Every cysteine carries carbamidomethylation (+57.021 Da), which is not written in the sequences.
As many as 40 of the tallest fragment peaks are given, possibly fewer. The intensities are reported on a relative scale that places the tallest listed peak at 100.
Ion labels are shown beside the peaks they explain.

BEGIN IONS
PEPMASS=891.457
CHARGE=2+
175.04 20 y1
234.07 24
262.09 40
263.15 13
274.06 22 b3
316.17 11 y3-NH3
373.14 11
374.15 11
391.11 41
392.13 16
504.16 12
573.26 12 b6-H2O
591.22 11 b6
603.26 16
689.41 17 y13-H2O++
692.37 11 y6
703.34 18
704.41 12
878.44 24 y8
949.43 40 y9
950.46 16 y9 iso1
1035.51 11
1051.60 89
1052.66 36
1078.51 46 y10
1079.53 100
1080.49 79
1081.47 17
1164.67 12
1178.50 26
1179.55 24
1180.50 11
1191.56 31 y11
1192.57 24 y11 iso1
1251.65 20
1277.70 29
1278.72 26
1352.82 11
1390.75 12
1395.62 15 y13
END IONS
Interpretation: TGDLGFLEAGELFVTGR
Assignment confidence: very high
Modifications: none | Formula: C80H124N20O26 | Theoretical neutral mass: 1780.8996 Da | Order taken from the database: T1-D3, G5-F6, G10-E11, L12-G16

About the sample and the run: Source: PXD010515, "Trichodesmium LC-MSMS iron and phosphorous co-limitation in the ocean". The sample was taken from Trichodesmium erythraeum IMS101. The proteins were cleaved with trypsin. The instrument used was Orbitrap Fusion. Low-resolution MS/MS; allow 0.5 m/z on fragment masses.